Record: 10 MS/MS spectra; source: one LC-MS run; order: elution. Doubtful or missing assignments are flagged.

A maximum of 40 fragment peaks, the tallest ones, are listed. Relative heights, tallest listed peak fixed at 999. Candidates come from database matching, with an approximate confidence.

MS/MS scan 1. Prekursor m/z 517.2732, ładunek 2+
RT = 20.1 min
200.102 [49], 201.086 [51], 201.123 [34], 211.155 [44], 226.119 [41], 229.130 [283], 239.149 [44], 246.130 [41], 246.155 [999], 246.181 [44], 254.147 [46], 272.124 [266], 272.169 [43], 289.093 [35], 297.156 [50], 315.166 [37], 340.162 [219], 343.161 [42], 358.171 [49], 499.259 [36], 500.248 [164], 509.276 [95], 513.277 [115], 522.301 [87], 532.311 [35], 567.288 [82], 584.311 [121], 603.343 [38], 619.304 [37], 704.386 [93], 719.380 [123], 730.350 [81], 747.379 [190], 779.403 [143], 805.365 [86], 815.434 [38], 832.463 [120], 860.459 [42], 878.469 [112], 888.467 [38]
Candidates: unknown
A peptide near this m/z would explain some peaks: RVQEAYIR/2 at m/z 517.79, with b4 513.28, y4 522.30, b5 584.31, b6 747.38, y6 779.40, b7 860.46, y7 878.47

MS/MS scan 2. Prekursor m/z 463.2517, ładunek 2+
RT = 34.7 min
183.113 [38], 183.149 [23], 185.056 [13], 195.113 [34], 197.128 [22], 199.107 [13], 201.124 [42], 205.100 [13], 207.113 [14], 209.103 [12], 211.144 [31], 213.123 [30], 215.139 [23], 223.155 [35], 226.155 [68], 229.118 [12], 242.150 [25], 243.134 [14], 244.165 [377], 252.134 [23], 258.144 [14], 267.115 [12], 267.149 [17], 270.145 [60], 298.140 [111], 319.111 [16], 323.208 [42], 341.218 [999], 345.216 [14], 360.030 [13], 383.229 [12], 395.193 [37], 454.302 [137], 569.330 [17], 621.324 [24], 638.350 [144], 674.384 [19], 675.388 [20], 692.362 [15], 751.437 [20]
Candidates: unidentified

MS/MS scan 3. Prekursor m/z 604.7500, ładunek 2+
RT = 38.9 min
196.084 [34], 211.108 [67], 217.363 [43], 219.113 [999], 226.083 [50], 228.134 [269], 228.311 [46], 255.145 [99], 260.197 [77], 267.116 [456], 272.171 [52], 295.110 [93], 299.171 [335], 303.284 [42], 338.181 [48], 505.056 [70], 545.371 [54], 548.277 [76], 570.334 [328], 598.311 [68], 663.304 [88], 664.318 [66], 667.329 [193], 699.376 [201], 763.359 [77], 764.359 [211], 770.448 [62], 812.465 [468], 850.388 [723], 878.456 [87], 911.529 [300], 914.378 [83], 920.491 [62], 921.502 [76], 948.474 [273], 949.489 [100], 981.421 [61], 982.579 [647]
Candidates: unassigned

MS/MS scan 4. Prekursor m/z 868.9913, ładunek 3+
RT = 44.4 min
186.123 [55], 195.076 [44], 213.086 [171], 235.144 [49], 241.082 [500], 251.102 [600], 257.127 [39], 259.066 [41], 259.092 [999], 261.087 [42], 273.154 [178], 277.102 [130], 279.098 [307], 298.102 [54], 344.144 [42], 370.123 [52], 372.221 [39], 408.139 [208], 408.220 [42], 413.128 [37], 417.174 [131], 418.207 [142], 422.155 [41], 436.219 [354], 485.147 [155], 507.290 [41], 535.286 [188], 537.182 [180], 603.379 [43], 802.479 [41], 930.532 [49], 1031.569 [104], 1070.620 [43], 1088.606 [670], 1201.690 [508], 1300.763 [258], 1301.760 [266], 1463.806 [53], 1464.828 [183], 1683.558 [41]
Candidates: not identified

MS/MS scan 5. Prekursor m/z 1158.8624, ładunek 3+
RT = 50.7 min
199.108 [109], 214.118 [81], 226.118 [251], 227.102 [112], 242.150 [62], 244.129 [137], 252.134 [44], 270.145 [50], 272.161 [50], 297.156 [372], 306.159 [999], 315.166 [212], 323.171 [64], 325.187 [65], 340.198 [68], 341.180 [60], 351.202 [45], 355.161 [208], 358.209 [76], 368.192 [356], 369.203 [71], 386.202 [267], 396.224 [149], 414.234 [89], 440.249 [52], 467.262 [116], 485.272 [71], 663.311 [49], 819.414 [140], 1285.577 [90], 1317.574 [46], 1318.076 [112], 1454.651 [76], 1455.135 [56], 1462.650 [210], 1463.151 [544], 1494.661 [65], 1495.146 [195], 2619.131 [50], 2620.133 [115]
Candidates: no reliable match

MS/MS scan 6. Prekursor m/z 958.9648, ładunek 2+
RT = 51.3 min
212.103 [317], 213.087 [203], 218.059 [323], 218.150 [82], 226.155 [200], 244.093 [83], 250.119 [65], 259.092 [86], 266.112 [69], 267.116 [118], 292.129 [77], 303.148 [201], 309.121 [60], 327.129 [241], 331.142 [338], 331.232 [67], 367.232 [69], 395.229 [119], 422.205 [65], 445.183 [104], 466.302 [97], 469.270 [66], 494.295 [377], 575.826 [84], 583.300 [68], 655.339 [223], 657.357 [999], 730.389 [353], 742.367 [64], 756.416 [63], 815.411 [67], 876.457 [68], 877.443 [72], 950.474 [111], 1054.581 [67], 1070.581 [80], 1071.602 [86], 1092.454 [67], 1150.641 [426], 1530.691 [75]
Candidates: no confident match

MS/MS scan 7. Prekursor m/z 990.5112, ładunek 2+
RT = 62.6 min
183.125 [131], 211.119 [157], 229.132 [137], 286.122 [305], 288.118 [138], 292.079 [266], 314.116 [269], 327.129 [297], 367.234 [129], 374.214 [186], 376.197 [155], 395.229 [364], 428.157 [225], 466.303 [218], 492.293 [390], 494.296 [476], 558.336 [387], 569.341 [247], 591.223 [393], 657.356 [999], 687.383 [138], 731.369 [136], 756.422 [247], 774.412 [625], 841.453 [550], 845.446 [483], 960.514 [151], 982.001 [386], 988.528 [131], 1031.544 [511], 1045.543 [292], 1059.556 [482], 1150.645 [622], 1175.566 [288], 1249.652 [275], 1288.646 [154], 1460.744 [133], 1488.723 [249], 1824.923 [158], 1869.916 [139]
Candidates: unassigned

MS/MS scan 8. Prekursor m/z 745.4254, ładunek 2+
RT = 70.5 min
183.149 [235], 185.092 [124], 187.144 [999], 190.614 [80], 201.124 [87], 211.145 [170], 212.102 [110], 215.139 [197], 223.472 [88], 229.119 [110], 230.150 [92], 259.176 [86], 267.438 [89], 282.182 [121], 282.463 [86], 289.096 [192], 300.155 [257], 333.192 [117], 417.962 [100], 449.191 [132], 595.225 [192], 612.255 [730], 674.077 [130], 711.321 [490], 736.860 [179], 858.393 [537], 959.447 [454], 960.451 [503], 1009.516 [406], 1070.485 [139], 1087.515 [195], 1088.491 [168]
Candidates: no reliable match

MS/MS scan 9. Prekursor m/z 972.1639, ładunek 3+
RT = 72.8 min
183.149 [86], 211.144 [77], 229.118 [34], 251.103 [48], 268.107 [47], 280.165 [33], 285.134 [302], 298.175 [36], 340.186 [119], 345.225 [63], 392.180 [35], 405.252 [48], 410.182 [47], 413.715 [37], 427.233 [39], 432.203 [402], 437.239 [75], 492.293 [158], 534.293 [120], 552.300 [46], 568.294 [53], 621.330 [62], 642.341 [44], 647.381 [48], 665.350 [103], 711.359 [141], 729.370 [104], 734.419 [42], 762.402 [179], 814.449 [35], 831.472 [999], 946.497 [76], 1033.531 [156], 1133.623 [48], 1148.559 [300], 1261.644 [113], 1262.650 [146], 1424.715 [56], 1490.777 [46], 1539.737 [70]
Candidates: unknown

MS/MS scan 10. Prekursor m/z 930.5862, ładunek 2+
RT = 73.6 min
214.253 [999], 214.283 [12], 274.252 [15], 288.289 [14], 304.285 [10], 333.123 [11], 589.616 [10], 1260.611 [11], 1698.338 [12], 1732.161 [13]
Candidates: unknown

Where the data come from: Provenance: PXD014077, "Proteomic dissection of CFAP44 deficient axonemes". Taxon: Leishmania mexicana MHOM/GT/2001/U1103. Sample conditions: strain: MHOM/GT/2001/U1103 Cas9 T7; material: flagellar skeletons (axonemes) of promastigotes; genotype: parental (Cas9 T7); extract: detergent- and salt-insoluble flagellar skeleton fraction. The proteins had been digested by trypsin. Mass spectrometer Q Exactive, fragmentation HCD.